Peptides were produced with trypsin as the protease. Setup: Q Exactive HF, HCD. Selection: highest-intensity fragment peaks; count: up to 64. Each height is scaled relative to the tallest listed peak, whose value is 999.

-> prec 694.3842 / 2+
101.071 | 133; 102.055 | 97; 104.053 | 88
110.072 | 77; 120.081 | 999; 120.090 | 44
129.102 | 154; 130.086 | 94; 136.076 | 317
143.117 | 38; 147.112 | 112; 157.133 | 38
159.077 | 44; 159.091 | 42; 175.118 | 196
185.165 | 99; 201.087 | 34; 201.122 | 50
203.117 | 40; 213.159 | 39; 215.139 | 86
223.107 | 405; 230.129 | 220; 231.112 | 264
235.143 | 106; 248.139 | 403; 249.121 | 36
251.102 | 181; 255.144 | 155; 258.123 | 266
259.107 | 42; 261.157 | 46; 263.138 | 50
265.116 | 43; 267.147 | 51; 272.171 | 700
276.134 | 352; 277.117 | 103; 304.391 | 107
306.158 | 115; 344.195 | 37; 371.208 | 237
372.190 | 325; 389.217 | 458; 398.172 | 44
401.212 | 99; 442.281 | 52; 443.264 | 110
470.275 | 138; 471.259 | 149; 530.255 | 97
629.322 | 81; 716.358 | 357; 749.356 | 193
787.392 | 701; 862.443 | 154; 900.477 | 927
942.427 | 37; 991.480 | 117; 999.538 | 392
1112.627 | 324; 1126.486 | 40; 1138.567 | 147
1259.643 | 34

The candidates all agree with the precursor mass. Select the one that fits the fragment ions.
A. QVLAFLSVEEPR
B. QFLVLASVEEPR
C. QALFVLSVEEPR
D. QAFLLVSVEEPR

QFLVLASVEEPR (B). The number of matched b and y ions is 6 for A, 12 for B, 6 for C and 6 for D.

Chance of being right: 0.99
Peak identities: y1 +R = 175.12, y2 +P = 272.17, y3 +E = 401.21, y4 +E = 530.26, y5 +V = 629.32, y6 +S = 716.36, y7 +A = 787.39, y8 +L = 900.48, y9 +V = 999.54, y10 +L = 1112.63, b2 +QF = 276.13, b3 +L = 389.22, y2-NH3 = 255.14, b2-H2O = 258.12, b2-NH3 = 259.11, b3-H2O = 371.21, b3-NH3 = 372.19, b4-H2O = 470.28, b4-NH3 = 471.26, a1 = 101.07, a2 = 248.14, int. AS = 159.08, int. LV-CO = 185.17, int. LV = 213.16, int. FL = 261.16, imm E = 102.06, imm F = 120.08